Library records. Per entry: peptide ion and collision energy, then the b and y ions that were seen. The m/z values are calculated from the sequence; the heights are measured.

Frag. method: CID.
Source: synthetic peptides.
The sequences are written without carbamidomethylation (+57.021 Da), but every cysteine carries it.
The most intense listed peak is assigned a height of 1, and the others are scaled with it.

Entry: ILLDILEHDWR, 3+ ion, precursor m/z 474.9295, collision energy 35
175.119 (0.014) y1, 181.103 (0.001) y2(2+), 227.175 (1.000) b2, 307.146 (0.024) y4(2+), 340.259 (0.080) b3, 361.198 (0.609) y2,
371.667 (0.016) y5(2+), 428.209 (0.110) y6(2+), 455.286 (0.083) b4, 476.225 (0.001) y3, 484.751 (0.256) y7(2+), 531.795 (0.253) b9(2+),
542.265 (0.524) y8(2+), 568.370 (0.025) b5, 613.284 (0.048) y4, 624.835 (0.005) b10(2+), 681.455 (0.020) b6, 742.327 (0.056) y5,
810.497 (0.003) b7, 855.411 (0.025) y6, 968.495 (0.005) y7, 1083.522 (0.001) y8

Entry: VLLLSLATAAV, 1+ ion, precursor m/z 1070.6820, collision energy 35
326.244 (0.008) b3, 361.208 (0.001) y4, 432.245 (0.008) y5, 439.328 (0.021) b4, 526.360 (0.041) b5, 545.329 (0.020) y6,
632.361 (0.044) y7, 639.444 (0.087) b6, 710.481 (0.213) b7, 745.445 (0.113) y8, 811.529 (0.156) b8, 858.529 (0.150) y9,
882.566 (0.702) b9, 953.603 (1.000) b10, 971.614 (0.059) y10

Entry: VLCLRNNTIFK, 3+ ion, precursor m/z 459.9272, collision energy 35
147.113 (0.003) y1, 204.136 (0.001) y3(2+), 213.160 (0.056) b2, 294.181 (0.005) y2, 321.691 (0.006) b5(2+), 368.703 (0.001) y6(2+),
373.190 (0.019) b3, 378.713 (0.001) b6(2+), 407.265 (0.008) y3, 435.734 (0.007) b7(2+), 446.754 (0.014) y7(2+), 486.258 (0.006) b8(2+),
486.274 (0.006) b4, 503.296 (0.084) y8(2+), 508.313 (0.005) y4, 542.800 (0.004) b9(2+), 583.311 (1.000) y9(2+), 616.334 (0.003) b10(2+),
622.356 (0.003) y5, 639.853 (0.222) y10(2+), 642.376 (0.003) b5, 736.399 (0.004) y6, 756.419 (0.001) b6, 870.461 (0.001) b7,
971.509 (0.001) b8, 1005.584 (0.001) y8, 1084.593 (0.001) b9